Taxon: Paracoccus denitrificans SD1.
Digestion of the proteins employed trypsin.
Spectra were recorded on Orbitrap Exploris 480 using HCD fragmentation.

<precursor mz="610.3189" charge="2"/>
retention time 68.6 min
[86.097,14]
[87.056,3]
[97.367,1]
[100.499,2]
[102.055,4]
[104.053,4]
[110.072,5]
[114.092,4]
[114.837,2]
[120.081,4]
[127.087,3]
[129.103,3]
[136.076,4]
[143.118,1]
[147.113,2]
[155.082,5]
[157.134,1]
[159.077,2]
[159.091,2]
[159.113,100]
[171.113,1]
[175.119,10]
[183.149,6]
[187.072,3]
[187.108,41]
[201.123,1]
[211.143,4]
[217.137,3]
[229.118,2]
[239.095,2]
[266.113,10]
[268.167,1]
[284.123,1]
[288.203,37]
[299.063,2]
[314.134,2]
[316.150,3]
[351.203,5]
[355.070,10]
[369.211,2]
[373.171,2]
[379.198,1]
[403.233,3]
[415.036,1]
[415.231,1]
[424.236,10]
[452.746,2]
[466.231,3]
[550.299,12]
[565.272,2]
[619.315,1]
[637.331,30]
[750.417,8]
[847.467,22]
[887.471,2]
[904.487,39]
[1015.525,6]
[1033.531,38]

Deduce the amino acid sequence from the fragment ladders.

With m/z 610.3189 and charge 2+, the precursor has a neutral mass of 1218.623 Da.

y ions read from the C-terminal end; the starting point is water plus a proton (19.018):
y1 175.119: +156.101 = R
y2 288.203: +113.084 = L/I
y3 403.233: +115.030 = D
y4 550.299: +147.066 = F
y5 637.331: +87.032 = S
y6 750.417: +113.086 = L/I
y7 847.467: +97.050 = P
y8 904.487: +57.020 = G
y9 1033.531: +129.044 = E
Intact peptide (MH+) less the final y ion: 186.10 = a gap that may be S + V (this step gives no order)

b ions: N-terminus first, starting mass one proton (1.007):
b2 187.108: +186.101 = a gap that may be S + V (this step gives no order)
b3 316.150: +129.042 = E
b4 373.171: +57.021 = G

The steps fix <186.101>EGPLSFDLR, where a mass stands for residues that they leave open. Leu and Ile weigh the same, so both are written L.

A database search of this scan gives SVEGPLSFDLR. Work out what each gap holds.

Gap 186.101 -> SV (186.100)
The peptide's calculated mass is 1218.624 Da.

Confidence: confident
Ion assignments:
86.097	imm(L/I)
102.055	imm(E)
120.081	imm(F)
127.087	int GP-CO
155.082	int GP
159.077	int EG-CO
159.113	a2
175.119	y1
183.149	int PL-CO
187.072	int EG
187.108	b2
201.123	int LS
211.143	int PL
229.118	int VE
266.113	int EGP-H2O
268.167	int GPL
284.123	int EGP
288.203	y2
316.150	b3
373.171	b4
403.233	y3
415.231	y7-H2O²⁺
424.236	y7²⁺
452.746	y8²⁺
550.299	y4
619.315	y5-H2O
637.331	y5
750.417	y6
847.467	y7
904.487	y8
1015.525	y9-H2O
1033.531	y9